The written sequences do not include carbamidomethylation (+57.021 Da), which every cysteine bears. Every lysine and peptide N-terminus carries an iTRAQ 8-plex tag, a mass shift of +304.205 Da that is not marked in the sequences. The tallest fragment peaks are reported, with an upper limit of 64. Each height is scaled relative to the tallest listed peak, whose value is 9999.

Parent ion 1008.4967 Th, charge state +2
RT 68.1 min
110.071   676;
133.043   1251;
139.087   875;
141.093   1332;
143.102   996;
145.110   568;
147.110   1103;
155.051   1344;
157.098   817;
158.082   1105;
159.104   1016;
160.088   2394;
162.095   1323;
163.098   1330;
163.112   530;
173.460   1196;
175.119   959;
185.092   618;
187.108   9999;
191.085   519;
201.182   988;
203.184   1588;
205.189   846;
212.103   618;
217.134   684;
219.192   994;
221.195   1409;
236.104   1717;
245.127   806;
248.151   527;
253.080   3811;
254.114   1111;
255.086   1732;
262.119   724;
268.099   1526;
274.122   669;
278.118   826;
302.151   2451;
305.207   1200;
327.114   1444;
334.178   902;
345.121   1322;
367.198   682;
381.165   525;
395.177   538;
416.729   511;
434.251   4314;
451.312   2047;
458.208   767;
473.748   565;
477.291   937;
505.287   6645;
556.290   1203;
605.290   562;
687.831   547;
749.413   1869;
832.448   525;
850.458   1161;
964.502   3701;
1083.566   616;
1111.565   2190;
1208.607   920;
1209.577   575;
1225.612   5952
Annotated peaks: 187.108 is y2 +PA, 334.178 is y3 +F, 434.251 is b1 +E, 505.287 is b2 +A, 749.413 is b4 +PF, 850.458 is b5 +T, 964.502 is b6 +N, 1111.565 is b7 +F, 1225.612 is b8 +N, 832.448 is b5-H2O, 1208.607 is b8-NH3, 477.291 is a2, 157.098 is int PS-CO, 185.092 is int PS, 212.103 is int NP, 217.134 is int PF-CO, 245.127 is int PF, 262.119 is int NF, 274.122 is int CL, 327.114 is int PSC-H2O, 345.121 is int PSC, 458.208 is int PSCL, 133.043 is immonium C(cam)
Likeliest peptide: EAPFTNFNPSCLFPA, probability 0.99
PTMs: only the fixed ones
Mass error: +1.1 ppm
Share of listed intensity explained: 51%
Bond coverage: 9 of 14
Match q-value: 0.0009
Measured neutral mass: 2014.979 Da
Stretches of unproven order: P3-F4, P9-L12, P14-A15

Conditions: Derived from Sus scrofa domesticus. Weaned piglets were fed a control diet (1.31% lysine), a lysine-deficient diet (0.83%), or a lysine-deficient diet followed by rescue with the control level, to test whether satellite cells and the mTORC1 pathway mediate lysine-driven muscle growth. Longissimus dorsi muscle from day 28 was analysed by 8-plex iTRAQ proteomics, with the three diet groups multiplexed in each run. Muscle lysed in SDS/urea buffer with PMSF, reduced with TCEP, alkylated with iodoacetamide, trypsin digested, iTRAQ 8-plex labelled, pooled and fractionated; nano-LC-MS/MS on an Orbitrap instrument. Recorded for this sample: run type: fraction series; strain: Duroc x Landrace x Large White crossbred; material: longissimus dorsi skeletal muscle; multiplexed diets: control (1.31% lysine), lysine deficiency (0.83% lysine), lysine rescue, pooled reference; fraction: 10. Enzyme used for proteolysis: trypsin. Note that the data were acquired on Orbitrap Fusion with HCD fragmentation.